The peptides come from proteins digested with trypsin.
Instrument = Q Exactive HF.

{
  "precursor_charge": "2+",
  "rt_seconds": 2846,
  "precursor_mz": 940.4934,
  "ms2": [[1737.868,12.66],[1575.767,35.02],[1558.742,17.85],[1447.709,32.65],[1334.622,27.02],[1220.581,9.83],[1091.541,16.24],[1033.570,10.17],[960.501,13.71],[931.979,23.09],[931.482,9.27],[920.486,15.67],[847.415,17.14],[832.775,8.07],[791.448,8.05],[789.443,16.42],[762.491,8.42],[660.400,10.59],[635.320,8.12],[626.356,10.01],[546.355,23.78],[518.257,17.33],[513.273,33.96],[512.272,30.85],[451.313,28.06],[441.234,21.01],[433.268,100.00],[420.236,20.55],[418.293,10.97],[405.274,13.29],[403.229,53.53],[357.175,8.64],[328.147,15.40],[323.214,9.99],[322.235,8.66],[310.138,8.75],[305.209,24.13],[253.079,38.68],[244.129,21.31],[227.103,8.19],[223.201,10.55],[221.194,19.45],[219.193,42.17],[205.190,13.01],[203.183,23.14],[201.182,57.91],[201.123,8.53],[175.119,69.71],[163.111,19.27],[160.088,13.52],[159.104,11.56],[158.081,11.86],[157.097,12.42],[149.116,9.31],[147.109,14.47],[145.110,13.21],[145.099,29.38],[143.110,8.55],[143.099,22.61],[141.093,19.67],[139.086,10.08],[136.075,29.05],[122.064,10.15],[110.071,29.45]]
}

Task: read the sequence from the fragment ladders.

Charge 2+ and m/z 940.4934 put the neutral mass of the precursor at 1878.972 Da.

Take water plus a proton (19.018) as the start and read the y series from the C-terminus:
y1 175.119: +156.101 = R
y3 403.229: +228.110 = a gap that could be D + L/I, or E + V, or M + P
y4 518.257: +115.028 = D
y(n) 847.415: +329.158 = a stretch that the mass alone does not identify
y(n) 960.501: +113.086 = L/I
y(n) 1091.541: +131.040 = M
y(n) 1220.581: +129.040 = E
y(n) 1334.622: +114.041 = N
y(n) 1447.709: +113.087 = L/I
Spacing between the final y ion and MH+: 432.27 = Q with the terminal +304.21

b ladder (N-terminus first), start = proton (1.007):
b1 433.268: +432.261 = Q with the terminal +304.21
b2 546.355: +113.087 = L/I
b3 660.400: +114.045 = N
b4 789.443: +129.043 = E
b5 920.486: +131.043 = M
b6 1033.570: +113.084 = L/I

These steps get as far as [iTRAQ8plex]-QLNEML(329.158 Da)D(228.110 Da)R, leaving the gaps open. Any L could be I.

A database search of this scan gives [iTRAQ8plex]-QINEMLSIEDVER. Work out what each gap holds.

329.158 = SIE (calculated 329.159)
228.110 = VE (calculated 228.111)
Peptide mass: 1878.966 Da (calculated).

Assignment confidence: 99%
Fragment assignments: y1 175.119, int. INE 357.175, y3 403.229, a1 405.274, b1 433.268, y4 518.257, b2 546.355, b3 660.400, b4 789.443, y7 847.415, b5 920.486, parent-H2O 2+ 931.482, parent-NH3 2+ 931.979, y8 960.501, b6 1033.570, y9 1091.541, y10 1220.581, y11 1334.622, y12 1447.709